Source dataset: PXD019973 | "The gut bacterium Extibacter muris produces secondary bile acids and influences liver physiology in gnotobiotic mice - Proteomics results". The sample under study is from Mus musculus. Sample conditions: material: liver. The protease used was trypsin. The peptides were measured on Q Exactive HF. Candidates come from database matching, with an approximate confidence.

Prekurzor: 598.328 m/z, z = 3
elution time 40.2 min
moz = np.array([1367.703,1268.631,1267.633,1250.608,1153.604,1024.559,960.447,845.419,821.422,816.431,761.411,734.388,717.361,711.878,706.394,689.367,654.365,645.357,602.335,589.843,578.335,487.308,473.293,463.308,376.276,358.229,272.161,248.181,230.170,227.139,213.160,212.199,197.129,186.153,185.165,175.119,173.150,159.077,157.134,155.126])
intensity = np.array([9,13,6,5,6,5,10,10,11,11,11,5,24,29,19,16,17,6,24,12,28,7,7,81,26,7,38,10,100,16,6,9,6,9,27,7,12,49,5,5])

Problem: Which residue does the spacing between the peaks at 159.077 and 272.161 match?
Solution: That is a gap of 113.084, so it matches leucine or isoleucine (L/I) (residue mass 113.084).

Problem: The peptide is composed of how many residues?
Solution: A total of 12 residues.

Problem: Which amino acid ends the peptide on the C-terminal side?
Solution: That is lysine (K).

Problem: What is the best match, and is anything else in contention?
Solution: SALVDEK(+229.16)DQDSK(+229.16) (confidence 99%)

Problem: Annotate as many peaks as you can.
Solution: 159.077 is b2 | 185.165 is int LV-CO | 213.160 is int LV | 230.170 is intact tag | 272.161 is b3 | 376.276 is y1 | 463.308 is y2 | 473.293 is int K(+229.16)D | 487.308 is int EK(+229.16) | 578.335 is y3 | 589.843 is y6²⁺ | 602.335 is int DEK(+229.16) | 645.357 is y7-H2O²⁺ | 654.365 is y7²⁺ | 689.367 is y4-NH3 | 706.394 is y4 | 711.878 is y8²⁺ | 717.361 is int DEK(+229.16)D | 761.411 is y9²⁺ | 821.422 is y5

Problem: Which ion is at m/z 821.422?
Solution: At m/z 821.422 the ion is y5, which denotes the last 5 residues (DQDSK), charge 1+.